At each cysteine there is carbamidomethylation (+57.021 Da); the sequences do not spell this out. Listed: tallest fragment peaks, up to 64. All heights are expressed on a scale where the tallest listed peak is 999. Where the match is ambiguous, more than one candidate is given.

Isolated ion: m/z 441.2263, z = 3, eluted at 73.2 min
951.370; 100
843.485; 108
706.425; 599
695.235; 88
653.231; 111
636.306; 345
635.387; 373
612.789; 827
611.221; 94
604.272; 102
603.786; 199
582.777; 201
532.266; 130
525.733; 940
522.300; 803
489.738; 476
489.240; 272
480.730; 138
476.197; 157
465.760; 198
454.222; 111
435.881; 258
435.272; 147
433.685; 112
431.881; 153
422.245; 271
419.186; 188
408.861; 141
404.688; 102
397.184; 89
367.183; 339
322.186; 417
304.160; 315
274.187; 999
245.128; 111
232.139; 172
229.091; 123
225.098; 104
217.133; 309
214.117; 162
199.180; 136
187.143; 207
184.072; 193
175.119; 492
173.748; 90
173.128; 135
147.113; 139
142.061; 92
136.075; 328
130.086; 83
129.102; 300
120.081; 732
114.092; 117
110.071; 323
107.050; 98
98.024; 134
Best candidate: NNYSHALSLFR [almost certain]
Formula: C59H88N18O17
Precursor error: -0.3 ppm
Explained intensity: 34%
Bonds covered: 9 of 10
Protein: Response regulator aspartate phosphatase (BATR1942_09930, A0ABN3ZBF2)
Residues: 101-111
Species: Bacillus atrophaeus
Precursor neutral mass: 1320.657 Da
Residues whose order the peaks leave open: none
Labelled peaks: y4 at 522.30, F immonium at 120.08, y6 at 706.43, y1 at 175.12, y2 at 322.19, y5 at 635.39, Y immonium at 136.08, H immonium at 110.07, y7^2 at 422.25, y8^2 at 465.76, y3 at 435.27, b2 at 229.09, y7 at 843.49

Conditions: The biological material was derived from Bacillus atrophaeus ATCC 9372. The sample: strain: ATCC 9372; material: spores; extract: SDS-PAGE single band, trypsin digest. Proteins were subjected to digestion with trypsin. The data come from Q Exactive HF.